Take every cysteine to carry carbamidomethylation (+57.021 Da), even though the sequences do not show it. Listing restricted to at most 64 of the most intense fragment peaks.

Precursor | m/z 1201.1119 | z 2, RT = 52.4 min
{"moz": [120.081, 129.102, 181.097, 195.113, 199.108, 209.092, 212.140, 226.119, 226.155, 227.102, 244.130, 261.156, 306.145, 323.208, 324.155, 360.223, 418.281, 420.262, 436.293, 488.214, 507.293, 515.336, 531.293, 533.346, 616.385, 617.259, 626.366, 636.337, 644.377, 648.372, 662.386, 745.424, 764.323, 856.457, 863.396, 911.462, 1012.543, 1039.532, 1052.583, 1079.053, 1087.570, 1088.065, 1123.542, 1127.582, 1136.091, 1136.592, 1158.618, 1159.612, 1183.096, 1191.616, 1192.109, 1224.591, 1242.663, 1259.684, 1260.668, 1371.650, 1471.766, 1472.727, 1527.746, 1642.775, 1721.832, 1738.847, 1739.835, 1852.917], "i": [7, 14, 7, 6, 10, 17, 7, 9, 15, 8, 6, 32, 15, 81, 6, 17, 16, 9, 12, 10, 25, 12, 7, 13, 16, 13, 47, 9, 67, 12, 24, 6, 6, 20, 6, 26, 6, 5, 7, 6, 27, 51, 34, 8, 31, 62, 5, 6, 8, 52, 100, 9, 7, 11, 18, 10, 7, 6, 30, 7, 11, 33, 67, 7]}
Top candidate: EPPPKLPN[+0.9840]GVFTPDFQEFVNK (99%)
Modified residues: deamidation on N8
Mass error: +3.8 ppm
Explained intensity: 75%
Backbone bonds with an ion: 15 of 20
Protein match: Dual specificity mitogen-activated protein kinase kinase 2 (MAP2K2, P36507)
Location: 328-348
Organism: Homo sapiens
Stretches of unproven order: P4-K5, G9-V10, P13-D14, F15-Q16, N20-K21
Peak annotations:
  120.08 immonium F
  129.10 y1-H2O
  195.11 PP internal
  199.11 a2
  209.09 b2-H2O
  226.16 PK internal
  227.10 b2
  244.13 y2-NH3
  261.16 y2
  306.15 b3-H2O
  323.21 PPK internal
  324.16 b3
  360.22 y3
  420.26 PPPK internal
  436.29 PPKL internal
  488.21 PDFQ internal
  507.29 y4
  531.29 b5-H2O
  533.35 PPPKL internal
  617.26 PDFQE internal
  636.34 y5
  644.38 b6-H2O
  648.37 PPKLPN[+0.9840] internal
  662.39 b6
  764.32 PDFQEF internal
  856.46 b8-H2O
  911.46 y7
  1012.54 b10-H2O
  1039.53 y18(2+)
  1079.05 y19-H2O(2+)
  1088.07 y19(2+)
  1123.54 y9
  1127.58 y20-H2O(2+)
  1136.59 y20(2+)
  1159.61 b11-H2O
  1192.11 prec-H2O(2+)
  1224.59 y10
  1260.67 b12-H2O
  1371.65 y11
  1472.73 b14-H2O
  1527.75 y13
  1642.78 y14
  1721.83 y15-H2O
  1739.84 y15
  1852.92 y16

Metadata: Species of origin: Homo sapiens. Fragmentation method: HCD.